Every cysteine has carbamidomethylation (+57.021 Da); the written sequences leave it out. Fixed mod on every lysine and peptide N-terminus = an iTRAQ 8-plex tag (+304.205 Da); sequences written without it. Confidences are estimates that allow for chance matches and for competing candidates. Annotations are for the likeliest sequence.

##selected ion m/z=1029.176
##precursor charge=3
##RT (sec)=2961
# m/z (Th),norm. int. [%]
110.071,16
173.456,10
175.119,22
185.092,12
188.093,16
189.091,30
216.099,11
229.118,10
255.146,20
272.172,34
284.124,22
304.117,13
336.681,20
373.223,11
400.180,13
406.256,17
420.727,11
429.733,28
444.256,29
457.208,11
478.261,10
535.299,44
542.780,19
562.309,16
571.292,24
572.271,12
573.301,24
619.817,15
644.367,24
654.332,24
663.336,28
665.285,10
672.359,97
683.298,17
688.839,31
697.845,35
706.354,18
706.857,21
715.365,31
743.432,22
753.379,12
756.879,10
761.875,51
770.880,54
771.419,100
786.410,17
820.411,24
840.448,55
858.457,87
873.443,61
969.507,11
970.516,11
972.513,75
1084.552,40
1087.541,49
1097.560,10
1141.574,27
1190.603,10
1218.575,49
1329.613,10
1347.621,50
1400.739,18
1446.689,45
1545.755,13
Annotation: 175.119: y1; 272.172: y2; 373.223: y3; 444.256: y4; 573.301: y5; 786.410: y7; 873.443: y8; 972.513: y9; 1087.541: y10; 1218.575: y11; 1347.621: y12; 1446.689: y13; 1545.755: y14; 406.256: b1; 535.299: b2; 672.359: b3; 336.681: b3++; 771.419: b4; 858.457: b5; 429.733: b5++; 478.261: b6++; 1084.552: b7; 542.780: b7++; 1141.574: b8; 571.292: b8++; 619.817: b9++; 663.336: b10++; 706.857: b11++; 770.880: b12++; 820.411: b13++; 255.146: y2-NH3; 1329.613: y12-H2O; 840.448: b5-H2O; 420.727: b5-H2O++; 654.332: b10-H2O++; 697.845: b11-H2O++; 761.875: b12-H2O++; 644.367: a3; 743.432: a4; 185.092: int SP; 216.099: int SQ; 229.118: int VE; 284.124: int PEG; 400.180: int PSSQ; 110.071: Imm-H
Ranked matches:
- TEHVSPEGPSSQVVEMDVSNVEATPR - 95%
Mods: only the fixed ones | Explained intensity: 83% | Bond coverage: 24 of 25 | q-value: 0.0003 | Neutral mass: 3084.506 Da

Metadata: The sample material stems from Sus scrofa domesticus. Sample details: run type: fraction series; strain: Duroc x Landrace x Large White crossbred; material: longissimus dorsi skeletal muscle; multiplexed diets: control (1.31% lysine), lysine deficiency (0.83% lysine), lysine rescue, pooled reference; fraction: 8. Digestion enzyme: trypsin. MS instrument: Orbitrap Fusion | fragmentation: HCD.